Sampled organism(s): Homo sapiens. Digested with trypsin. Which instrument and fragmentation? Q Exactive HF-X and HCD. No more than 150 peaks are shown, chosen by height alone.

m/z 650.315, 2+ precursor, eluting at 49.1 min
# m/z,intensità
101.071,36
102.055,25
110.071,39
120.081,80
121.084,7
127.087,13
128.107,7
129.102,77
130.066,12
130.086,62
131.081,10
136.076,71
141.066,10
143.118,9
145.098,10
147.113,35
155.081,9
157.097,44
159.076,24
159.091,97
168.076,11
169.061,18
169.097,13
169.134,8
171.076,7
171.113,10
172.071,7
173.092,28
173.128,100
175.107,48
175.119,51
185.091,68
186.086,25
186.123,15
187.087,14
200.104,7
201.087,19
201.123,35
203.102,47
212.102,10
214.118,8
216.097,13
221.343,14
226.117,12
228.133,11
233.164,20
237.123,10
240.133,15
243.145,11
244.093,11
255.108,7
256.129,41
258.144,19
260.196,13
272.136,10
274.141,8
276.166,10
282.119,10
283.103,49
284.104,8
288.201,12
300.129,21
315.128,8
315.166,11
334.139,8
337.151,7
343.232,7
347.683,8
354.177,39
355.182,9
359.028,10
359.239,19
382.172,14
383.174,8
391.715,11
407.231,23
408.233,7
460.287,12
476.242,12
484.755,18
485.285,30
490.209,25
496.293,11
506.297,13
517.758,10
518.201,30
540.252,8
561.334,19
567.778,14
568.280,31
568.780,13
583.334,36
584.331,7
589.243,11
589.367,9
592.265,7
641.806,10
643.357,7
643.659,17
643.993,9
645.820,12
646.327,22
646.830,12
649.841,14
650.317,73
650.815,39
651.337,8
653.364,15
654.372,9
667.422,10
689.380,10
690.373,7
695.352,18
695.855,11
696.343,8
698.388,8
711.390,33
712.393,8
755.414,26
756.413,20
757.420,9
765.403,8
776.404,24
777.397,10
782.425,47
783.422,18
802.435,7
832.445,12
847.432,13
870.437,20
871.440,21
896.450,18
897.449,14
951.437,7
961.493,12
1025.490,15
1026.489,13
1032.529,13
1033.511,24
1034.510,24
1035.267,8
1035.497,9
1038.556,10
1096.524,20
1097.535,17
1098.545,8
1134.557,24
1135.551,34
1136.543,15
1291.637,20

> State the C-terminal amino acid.
R = arginine.

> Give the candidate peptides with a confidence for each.
1. [Gln->pyro-Glu]-QGYWAQSHALR	secure

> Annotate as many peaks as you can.
159.091 is W immonium | 650.317 is prec 2+ | 136.076 is Y immonium | 175.119 is y1 | 782.425 is y7 | 110.071 is H immonium | 650.815 is prec 2+ isotope | 101.071 is Q immonium | 583.334 is y5 | 711.390 is y6 | 518.201 is b4 | 490.209 is a4 | 359.239 is y3 | 783.422 is y7 isotope | 169.061 is b2 | 484.755 is y8 2+ | 476.242 is y8-NH3 2+ | 288.201 is y2 | 391.715 is y7 2+ | 496.293 is y4 | 589.243 is b5 | 141.066 is a2 | 641.806 is prec-NH3 2+ | 712.393 is y6 isotope | 347.683 is y6-NH3 2+ | 765.403 is y7-NH3

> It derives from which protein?
TBC1 domain family member 24 (TBC1D24, Q9ULP9), residues 41 to 51.

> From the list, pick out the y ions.
y1, y2, y3, y4, y5, y6, y7 and y8.

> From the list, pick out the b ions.
b2, b4 and b5.

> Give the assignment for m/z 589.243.
The ion b5 accounts for m/z 589.243: the first 5 residues (QGYWA), charge 1+.